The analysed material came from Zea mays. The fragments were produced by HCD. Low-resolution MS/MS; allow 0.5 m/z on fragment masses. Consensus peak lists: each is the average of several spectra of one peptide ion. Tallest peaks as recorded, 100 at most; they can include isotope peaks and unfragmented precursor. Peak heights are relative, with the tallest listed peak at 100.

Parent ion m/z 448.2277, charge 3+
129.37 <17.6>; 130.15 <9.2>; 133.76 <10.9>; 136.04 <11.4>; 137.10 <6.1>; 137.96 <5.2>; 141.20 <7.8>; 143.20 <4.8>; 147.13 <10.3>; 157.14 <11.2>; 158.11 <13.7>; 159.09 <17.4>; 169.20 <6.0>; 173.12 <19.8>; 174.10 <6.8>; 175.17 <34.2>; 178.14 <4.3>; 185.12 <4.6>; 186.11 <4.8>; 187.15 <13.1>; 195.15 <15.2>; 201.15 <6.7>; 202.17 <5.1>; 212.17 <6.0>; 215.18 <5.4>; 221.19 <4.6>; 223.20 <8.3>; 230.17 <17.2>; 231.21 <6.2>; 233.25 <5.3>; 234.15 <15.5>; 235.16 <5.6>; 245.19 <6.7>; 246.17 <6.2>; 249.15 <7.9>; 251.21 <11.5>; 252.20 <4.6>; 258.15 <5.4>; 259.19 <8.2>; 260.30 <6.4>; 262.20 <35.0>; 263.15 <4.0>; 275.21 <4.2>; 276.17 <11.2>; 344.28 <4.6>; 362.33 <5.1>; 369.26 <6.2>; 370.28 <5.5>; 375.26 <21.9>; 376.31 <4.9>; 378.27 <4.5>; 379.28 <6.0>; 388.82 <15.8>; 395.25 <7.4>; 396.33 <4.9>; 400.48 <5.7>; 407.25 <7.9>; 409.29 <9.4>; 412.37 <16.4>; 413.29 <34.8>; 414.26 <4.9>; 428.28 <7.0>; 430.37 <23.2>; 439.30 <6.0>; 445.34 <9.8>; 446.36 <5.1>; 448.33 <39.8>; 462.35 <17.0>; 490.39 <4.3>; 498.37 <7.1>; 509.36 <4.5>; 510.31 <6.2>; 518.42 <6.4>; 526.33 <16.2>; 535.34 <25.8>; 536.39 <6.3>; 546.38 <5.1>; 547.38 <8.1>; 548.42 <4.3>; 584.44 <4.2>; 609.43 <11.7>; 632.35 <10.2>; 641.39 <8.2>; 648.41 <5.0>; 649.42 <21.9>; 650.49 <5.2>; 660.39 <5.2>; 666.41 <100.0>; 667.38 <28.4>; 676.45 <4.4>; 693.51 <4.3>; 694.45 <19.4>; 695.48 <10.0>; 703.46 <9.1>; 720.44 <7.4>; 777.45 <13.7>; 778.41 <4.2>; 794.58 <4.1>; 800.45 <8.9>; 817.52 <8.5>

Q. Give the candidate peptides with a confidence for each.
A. FQHLPANC[Carbamidomethyl]LSR - 99%

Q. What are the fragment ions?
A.
m/z 157.14: y1-18
m/z 158.11: y1-17
m/z 175.17: y1
m/z 245.19: y2-17
m/z 258.15: b2-18
m/z 259.19: b2-17
m/z 262.20: y2
m/z 276.17: b2
m/z 375.26: y3
m/z 376.31: y3 iso1
m/z 395.25: b3-18
m/z 409.29: y7^2
m/z 413.29: b3
m/z 414.26: b3 iso1
m/z 509.36: b4-17
m/z 526.33: b4
m/z 535.34: y4
m/z 536.39: y4 iso1
m/z 632.35: y5-17
m/z 649.42: y5
m/z 650.49: y5 iso1
m/z 694.45: b6
m/z 695.48: b6 iso1
m/z 720.44: y6
m/z 800.45: y7-17
m/z 817.52: y7

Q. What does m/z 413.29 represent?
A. m/z 413.29: b3, the first 3 residues (FQH), charge 1+.

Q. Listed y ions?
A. y1, y2, y3, y4, y5, y6 and y7.

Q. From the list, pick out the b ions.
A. b2, b3, b4 and b6.